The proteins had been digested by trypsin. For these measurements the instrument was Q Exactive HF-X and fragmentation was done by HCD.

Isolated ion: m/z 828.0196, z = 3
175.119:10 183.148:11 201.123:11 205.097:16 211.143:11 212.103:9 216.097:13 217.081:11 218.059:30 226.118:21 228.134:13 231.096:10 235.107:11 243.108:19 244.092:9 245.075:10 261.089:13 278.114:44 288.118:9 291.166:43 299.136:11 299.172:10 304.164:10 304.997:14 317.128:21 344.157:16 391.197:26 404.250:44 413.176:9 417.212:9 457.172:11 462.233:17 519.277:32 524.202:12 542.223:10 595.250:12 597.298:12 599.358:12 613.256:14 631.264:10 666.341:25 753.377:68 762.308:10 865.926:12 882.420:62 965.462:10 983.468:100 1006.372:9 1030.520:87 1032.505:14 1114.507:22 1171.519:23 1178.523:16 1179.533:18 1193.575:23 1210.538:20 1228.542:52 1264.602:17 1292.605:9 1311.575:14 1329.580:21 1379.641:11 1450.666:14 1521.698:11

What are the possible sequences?
GGQTSEAMEDFTGGMTESFDLGSK (firm)

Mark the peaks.
ion	m/z
int TGG	216.10
int SE	217.08
int TE	231.10
int SF	235.11
b(3)	243.11
int ED	245.08
int ME	261.09
int SEA	288.12
y(3)	291.17
b(4)	344.16
y(4)	404.25
b(5)-H2O	413.18
y(5)	519.28
b(6)-H2O	542.22
b(7)-H2O	613.26
b(7)	631.26
y(6)	666.34
y(7)	753.38
b(8)	762.31
y(8)	882.42
y(9)-H2O	965.46
y(9)	983.47
b(10)	1006.37
y(10)	1114.51
y(11)	1171.52
y(12)-H2O	1210.54
y(12)	1228.54
y(13)-H2O	1311.58

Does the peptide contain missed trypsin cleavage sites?
No site was missed.

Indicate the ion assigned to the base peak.
m/z 983.468 is y(9): the last 9 residues (TESFDLGSK), charge 1+.